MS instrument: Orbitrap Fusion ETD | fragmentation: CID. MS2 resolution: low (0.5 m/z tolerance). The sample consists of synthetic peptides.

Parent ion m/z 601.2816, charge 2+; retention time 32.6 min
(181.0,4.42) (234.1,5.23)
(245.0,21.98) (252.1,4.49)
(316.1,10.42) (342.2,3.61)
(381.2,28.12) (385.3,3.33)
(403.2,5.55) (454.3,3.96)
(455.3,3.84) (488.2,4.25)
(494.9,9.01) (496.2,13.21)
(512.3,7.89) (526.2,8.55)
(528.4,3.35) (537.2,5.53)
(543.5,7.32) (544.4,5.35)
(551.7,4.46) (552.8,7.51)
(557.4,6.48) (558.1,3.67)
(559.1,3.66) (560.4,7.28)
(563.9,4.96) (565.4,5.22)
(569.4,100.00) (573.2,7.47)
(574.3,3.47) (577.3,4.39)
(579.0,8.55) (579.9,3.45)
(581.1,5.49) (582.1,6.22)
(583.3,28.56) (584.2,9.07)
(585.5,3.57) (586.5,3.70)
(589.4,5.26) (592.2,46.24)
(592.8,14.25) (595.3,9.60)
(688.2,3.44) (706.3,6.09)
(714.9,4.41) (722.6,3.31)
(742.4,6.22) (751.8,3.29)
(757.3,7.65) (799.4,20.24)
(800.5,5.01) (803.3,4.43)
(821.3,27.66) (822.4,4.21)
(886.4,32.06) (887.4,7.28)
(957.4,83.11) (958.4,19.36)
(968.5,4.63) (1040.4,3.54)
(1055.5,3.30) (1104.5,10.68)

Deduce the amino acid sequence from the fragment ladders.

The 2+ precursor ion, m/z 601.2816, has neutral mass 1200.549 Da.

From a start of water plus a proton (19.018), the y ions read from the C-terminal end:
y2 234.1: +215.1 = a gap consistent with K/Q + S, or N + T
y3 381.2: +147.1 = F
y4 496.2: +115.0 = D
y5 595.3: +99.1 = V
y6 742.4: +147.1 = F
y7 799.4: +57.0 = G
y8 886.4: +87.0 = S
y9 957.4: +71.0 = A
y10 1104.5: +147.1 = a gap consistent with F, or M(+15.99)
Remaining mass between the last y ion and MH+: 97.1 = P

Take a proton (1.007) as the start and read the b series from the N-terminus:
b2 245.0: +244.0 = a gap consistent with D + E, or F + P, or L/I + M, or M(+15.99) + P
b3 316.1: +71.1 = A
b4 403.2: +87.1 = S
b ion 706.3: +303.1 = a gap consistent with F + R, or M(+15.99) + R
b ion 821.3: +115.0 = D
b ion 968.5: +147.2 = F
b ion 1055.5: +87.0 = S
MH+ less water exceeds the last b ion by 128.0, corresponding to K/Q

So far the sequence reads P[gap 147.1]ASGFVDFS(K/Q), with masses in place of the unread parts.

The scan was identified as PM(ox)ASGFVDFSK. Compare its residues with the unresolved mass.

- M(ox): calculated 147.035, observed 147.1
The peptide's calculated mass is 1200.549 Da.

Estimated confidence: 99%
Fragment matches:
- y2+, 234.1
- b2+, 245.0
- b3+, 316.1
- y3+, 381.2
- b4-H2O+, 385.3
- b4+, 403.2
- y4+, 496.2
- y10++, 552.8
- y5-H2O+, 577.3
- precursor-H2O++, 592.2
- y5+, 595.3
- b7+, 706.3
- y6+, 742.4
- y7+, 799.4
- y7+ iso1, 800.5
- b8-H2O+, 803.3
- b8+, 821.3
- b8+ iso1, 822.4
- y8+, 886.4
- y8+ iso1, 887.4
- y9+, 957.4
- y9+ iso1, 958.4
- b9+, 968.5
- b10+, 1055.5
- y10+, 1104.5